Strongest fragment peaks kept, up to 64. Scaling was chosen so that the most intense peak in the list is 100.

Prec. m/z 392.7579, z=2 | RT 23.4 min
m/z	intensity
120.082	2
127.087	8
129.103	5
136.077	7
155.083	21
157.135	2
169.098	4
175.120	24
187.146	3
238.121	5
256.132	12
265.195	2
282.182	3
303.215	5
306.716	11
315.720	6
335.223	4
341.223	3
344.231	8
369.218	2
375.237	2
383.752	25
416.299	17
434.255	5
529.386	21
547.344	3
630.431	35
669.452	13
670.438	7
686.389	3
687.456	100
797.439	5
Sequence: PGTLLKR
Match confidence: firm, 99%
Mods: none; Molecular formula: C35H65N11O9; Theoretical neutral mass: 783.4967 Da; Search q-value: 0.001; Precursor neutral mass: 783.501 Da; Order taken from the database: none
Identified fragments: y1+ 175.120; y2+ 303.215; y3+ 416.299; y4+ 529.386; y4++ 265.195; y5+ 630.431; y5++ 315.720; y6+ 687.456; y6++ 344.231; b2+ 155.083; b3+ 256.132; b4+ 369.218; y5-H2O++ 306.716; y6-H2O+ 669.452; y6-NH3+ 670.438; y6-H2O++ 335.223; b3-H2O+ 238.121; a2+ 127.087; a4+ 341.223; prec-H2O++ 383.752

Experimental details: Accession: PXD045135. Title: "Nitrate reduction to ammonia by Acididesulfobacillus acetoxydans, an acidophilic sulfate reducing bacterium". Material from Acididesulfobacillus acetoxydans was analysed. Sample details: strain: DSM 29876; material: cells; medium: anoxic basal medium with glycerol and yeast extract; time: mid-exponential phase; treatment: nitrate as electron acceptor (20 mM nitrate). Cleavage enzyme: trypsin. Spectra from Orbitrap Exploris 480, fragmentation method HCD.